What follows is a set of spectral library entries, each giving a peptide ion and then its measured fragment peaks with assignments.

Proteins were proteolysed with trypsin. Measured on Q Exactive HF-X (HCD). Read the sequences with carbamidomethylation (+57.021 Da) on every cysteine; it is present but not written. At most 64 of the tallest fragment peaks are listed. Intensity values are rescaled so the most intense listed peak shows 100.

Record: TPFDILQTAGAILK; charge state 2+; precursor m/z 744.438
[120.083,39] (imm F);
[129.104,11] (y1-H2O);
[130.088,11] (y1-NH3);
[147.115,27] (y1);
[171.115,46] (a2);
[199.111,44] (b2);
[217.136,15] (int(PF-CO));
[242.153,4] (int(LQ));
[242.189,4] (y2-H2O);
[245.132,10] (int(PF));
[260.200,41] (y2);
[263.106,11] (int(FD));
[300.927,8];
[301.154,3] (int(QTA));
[328.170,6] (b3-H2O);
[346.181,21] (b3);
[360.160,45] (int(PFD));
[373.286,14] (y3);
[376.192,12] (int(FDI));
[412.189,4];
[414.240,7] (int(LQTA));
[443.198,6] (b4-H2O);
[444.326,8] (y4);
[445.250,13];
[461.209,79] (b4);
[473.245,20] (int(PFDI));
[485.263,4];
[501.345,23] (y5);
[522.778,8];
[524.290,4];
[525.275,5];
[542.301,7];
[546.299,24] (a5);
[556.283,16] (b5-H2O);
[572.384,22] (y6);
[574.295,39] (b5);
[586.332,11] (int(PFDIL));
[637.376,4];
[655.383,9];
[659.383,7] (a6);
[669.370,10] (b6-H2O);
[673.434,46] (y7);
[685.402,4] (y13-NH3^2);
[687.383,12] (b6);
[693.913,31] (y13^2);
[714.389,5] (int(PFDILQ));
[735.431,12] (precursor-H2O^2);
[768.470,4];
[783.483,8] (y8-H2O);
[784.468,23] (y8-NH3);
[797.422,5];
[801.494,55] (y8);
[815.443,8] (b7);
[816.471,5];
[914.579,100] (y9);
[914.789,3];
[1027.669,27] (y10);
[1030.597,4];
[1044.550,4] (b10);
[1097.584,8] (b11-H2O);
[1115.589,11] (b11);
[1142.693,39] (y11);
[1228.665,4] (b12);
[1289.764,32] (y12)
Estimated probability: 99%

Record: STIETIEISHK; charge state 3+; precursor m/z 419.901
[101.073,11];
[102.057,39] (imm E);
[110.073,34] (imm H);
[116.073,94];
[120.083,60];
[129.104,61] (y1-H2O);
[130.088,31] (y1-NH3);
[136.078,52];
[139.024,11];
[143.084,66];
[143.120,18];
[147.115,51] (y1);
[161.094,79] (a2);
[167.019,10];
[170.095,18];
[171.079,15] (b2-H2O);
[175.122,28];
[187.147,100];
[189.089,49] (b2);
[196.111,18];
[197.132,26];
[199.183,23];
[201.126,12];
[204.137,45];
[213.090,18];
[215.142,93];
[223.147,11];
[225.102,36];
[232.144,21];
[234.128,26];
[243.137,59];
[251.107,14];
[266.167,15];
[284.174,46] (y2);
[298.168,20] (y5-H2O^2);
[300.932,11];
[326.176,26] (int(TIE-H2O));
[344.186,24] (int(TIE));
[353.200,12] (y3-H2O);
[371.209,73] (y3);
[381.146,72];
[384.709,11];
[395.209,17];
[402.214,11];
[460.754,10];
[462.282,14];
[467.231,14] (int(EISH));
[469.759,23] (y8-H2O^2);
[484.295,52] (y4);
[485.130,15];
[496.244,18];
[506.269,10];
[514.256,18] (b5-H2O);
[535.301,15] (y9^2);
[575.371,15];
[576.368,21];
[578.244,26];
[595.327,39] (y5-H2O);
[613.339,89] (y5);
[726.421,34] (y6);
[733.425,16];
[827.474,62] (y7);
[938.512,13] (y8-H2O);
[956.517,33] (y8)
Estimated probability: 99%